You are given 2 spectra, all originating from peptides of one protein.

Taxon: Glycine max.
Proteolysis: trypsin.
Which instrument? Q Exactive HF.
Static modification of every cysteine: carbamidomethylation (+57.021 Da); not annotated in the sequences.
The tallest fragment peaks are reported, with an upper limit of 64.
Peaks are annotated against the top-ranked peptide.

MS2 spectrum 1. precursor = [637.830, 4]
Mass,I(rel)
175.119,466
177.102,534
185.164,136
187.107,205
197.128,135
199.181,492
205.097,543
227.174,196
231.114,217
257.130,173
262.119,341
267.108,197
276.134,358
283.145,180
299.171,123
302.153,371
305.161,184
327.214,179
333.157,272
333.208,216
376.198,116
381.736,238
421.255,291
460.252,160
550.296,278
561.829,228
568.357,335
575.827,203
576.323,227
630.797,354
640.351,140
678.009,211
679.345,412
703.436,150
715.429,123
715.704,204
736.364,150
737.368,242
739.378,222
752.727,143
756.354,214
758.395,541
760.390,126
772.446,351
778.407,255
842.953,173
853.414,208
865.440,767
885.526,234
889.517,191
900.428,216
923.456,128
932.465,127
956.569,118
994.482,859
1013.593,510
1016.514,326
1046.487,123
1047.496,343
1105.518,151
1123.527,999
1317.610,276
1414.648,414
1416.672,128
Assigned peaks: y1+ 175.12; y3+ 421.26; y4+ 550.30; y5+ 679.35; y6+ 778.41; y7+ 865.44; y8+ 994.48; y9+ 1123.53; y10++ 630.80; y11+ 1317.61; y12+ 1414.65; y13++ 756.35; y15++ 853.41; y18++ 1016.51; y18+++ 678.01; y19+++ 715.70; y20+++ 739.38; y21+++ 758.40; b3+ 276.13; b4+ 333.16; y6-H2O+ 760.39; y9-H2O+ 1105.52; a4+ 305.16; GF-CO internal 177.10; SV internal 187.11; GF internal 205.10; GFG internal 262.12; HE internal 267.11; GALG internal 299.17; GIR internal 327.21
Proposed peptide: AGFGALGIRPPPPGHEESVEEFVR
Confidence: 99%

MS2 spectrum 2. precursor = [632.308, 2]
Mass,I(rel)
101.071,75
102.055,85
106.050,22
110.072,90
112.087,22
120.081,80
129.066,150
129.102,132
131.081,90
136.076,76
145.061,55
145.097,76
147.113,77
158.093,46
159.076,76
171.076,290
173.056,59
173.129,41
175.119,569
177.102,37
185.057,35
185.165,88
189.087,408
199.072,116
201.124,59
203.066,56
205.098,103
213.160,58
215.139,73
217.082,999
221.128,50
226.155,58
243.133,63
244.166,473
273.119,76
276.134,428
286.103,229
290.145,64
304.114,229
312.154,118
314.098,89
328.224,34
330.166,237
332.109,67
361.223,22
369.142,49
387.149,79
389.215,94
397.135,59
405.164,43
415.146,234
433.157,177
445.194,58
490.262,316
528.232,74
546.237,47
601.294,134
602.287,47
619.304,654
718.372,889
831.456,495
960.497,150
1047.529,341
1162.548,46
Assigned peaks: y1+ 175.12; y2+ 290.15; y3+ 389.22; y4+ 490.26; y5+ 619.30; y6+ 718.37; y7+ 831.46; y8+ 960.50; y9+ 1047.53; y10+ 1162.55; b2+ 217.08; b3+ 304.11; b4+ 433.16; b5+ 546.24; y1-NH3+ 158.09; y2-NH3+ 273.12; y5-H2O+ 601.29; b2-H2O+ 199.07; b3-H2O+ 286.10; b4-H2O+ 415.15; b5-H2O+ 528.23; a2+ 189.09; a4+ 405.16; TV-CO internal 173.13; DS-H2O internal 185.06; LV-CO internal 185.17; TV internal 201.12; DS internal 203.07; LV internal 213.16; EL-CO internal 215.14; EL internal 243.13; SEL-H2O internal 312.15; DSE-H2O internal 314.10; SEL internal 330.17; DSE internal 332.11; DSEL internal 445.19; imm E 102.06; imm R-NH3 112.09
Proposed peptide: TDSELVETVDR
Confidence: 99%

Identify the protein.
Protoporphyrinogen oxidase (LOC100810190, A0A0R4J461).

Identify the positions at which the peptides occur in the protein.
AGFGALGIRPPPPGHEESVEEFVR (182-205), TDSELVETVDR (445-455).

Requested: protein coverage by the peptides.
Out of 543 residues, 35; that is 6%.